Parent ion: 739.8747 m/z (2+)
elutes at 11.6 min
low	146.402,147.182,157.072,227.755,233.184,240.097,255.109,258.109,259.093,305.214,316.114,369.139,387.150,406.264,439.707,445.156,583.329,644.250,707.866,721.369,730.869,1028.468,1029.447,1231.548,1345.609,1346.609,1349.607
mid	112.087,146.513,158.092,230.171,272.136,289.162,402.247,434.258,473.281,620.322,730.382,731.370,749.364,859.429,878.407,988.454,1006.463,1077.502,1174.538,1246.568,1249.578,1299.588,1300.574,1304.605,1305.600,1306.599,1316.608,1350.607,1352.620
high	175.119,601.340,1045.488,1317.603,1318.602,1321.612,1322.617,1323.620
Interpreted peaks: 175.119 [y1], 289.162 [y2], 402.247 [y3], 473.281 [y4], 601.340 [y5], 730.382 [y6], 859.429 [y7], 1045.488 [y9], 434.258 [b1], 620.322 [b3], 749.364 [b4], 878.407 [b5], 1006.463 [b6], 1077.502 [b7], 158.092 [y1-NH3], 272.136 [y2-NH3], 1028.468 [y9-NH3], 406.264 [a1], 721.369 [a4], 730.869 [prec-H2O++], 731.370 [prec-NH3++], 316.114 [internal GEE], 369.139 [internal EEQ-H2O], 387.150 [internal EEQ], 445.156 [internal GEEE], 112.087 [Imm-R-NH3], 305.214 [intact tag]
Candidates:
- (+304.21)-EGEEEQAINR - 99%
Modified residues: a TMTpro tag on the N-terminus; Calculated mass: 1477.7333 Da; Precursor error: +1.0 ppm; Protein match: HEAT repeat-containing protein 1 (HEATR1, Q9H583); Location: 1658-1667; Species: Homo sapiens; Order not fixed by the main ion series: G2-E3

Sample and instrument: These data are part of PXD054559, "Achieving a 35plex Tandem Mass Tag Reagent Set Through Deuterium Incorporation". The sample was sourced from Homo sapiens. Sample details: material: cells. The peptides result from digestion with trypsin. Method used for fragmentation: HCD.